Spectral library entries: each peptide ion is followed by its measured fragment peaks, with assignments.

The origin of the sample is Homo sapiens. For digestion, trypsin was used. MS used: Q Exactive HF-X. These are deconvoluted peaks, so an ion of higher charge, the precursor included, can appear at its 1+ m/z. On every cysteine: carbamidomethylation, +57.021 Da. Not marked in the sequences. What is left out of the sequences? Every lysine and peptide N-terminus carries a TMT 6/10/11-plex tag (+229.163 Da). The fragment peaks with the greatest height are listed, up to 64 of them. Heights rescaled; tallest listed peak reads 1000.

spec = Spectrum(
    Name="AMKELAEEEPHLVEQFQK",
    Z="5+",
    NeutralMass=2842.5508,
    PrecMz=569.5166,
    peaks=[(101.071, 110, "imm Q"), (102.055, 102, "imm E"), (103.054, 26), (110.072, 259, "imm H"), (120.081, 629, "imm F"), (136.076, 45), (175.120, 56), (185.165, 24), (207.125, 140, "int(PH-CO)"), (230.171, 309, "whole tag"), (231.113, 42), (235.120, 110, "int(PH)"), (241.083, 24, "int(EE-H2O)"), (243.666, 36), (244.158, 38, "y2-NH3++"), (248.181, 60), (259.093, 34, "int(EE)"), (348.204, 23, "int(PHL)"), (367.230, 77), (376.277, 583, "y1+"), (378.214, 22), (424.900, 23), (433.298, 50), (480.314, 36), (486.326, 24, "y2-H2O+"), (487.309, 258, "y2-NH3+"), (504.336, 284, "y2+"), (546.382, 33), (608.374, 55), (645.880, 30), (651.405, 57, "y3+"), (789.507, 37, "b3+"), (890.556, 31, "a4+"), (918.550, 208, "b4+"), (1003.639, 25, "a5+"), (1016.726, 74), (1031.635, 190, "b5+"), (1042.705, 55), (1078.707, 24), (1102.673, 210, "b6+"), (1137.676, 131), (1148.650, 37), (1203.718, 27, "a7+"), (1226.680, 40), (1231.715, 288, "b7+"), (1332.765, 67, "a8+"), (1343.744, 37, "b8-NH3+"), (1344.670, 86), (1360.758, 360, "b8+"), (1461.806, 111, "a9+"), (1471.788, 33, "b9-H2O+"), (1489.802, 1000, "b9+"), (1586.854, 296, "b10+"), (1669.967, 41), (1678.919, 48), (1695.918, 427, "a11+"), (1723.914, 773, "b11+"), (1809.002, 59, "a12+"), (1836.998, 122, "b12+"), (1908.073, 36, "a13+"), (1936.065, 82, "b13+"), (2065.104, 109, "b14+"), (2082.139, 26), (2193.175, 37, "b15+")]
)
Probability correct: 0.99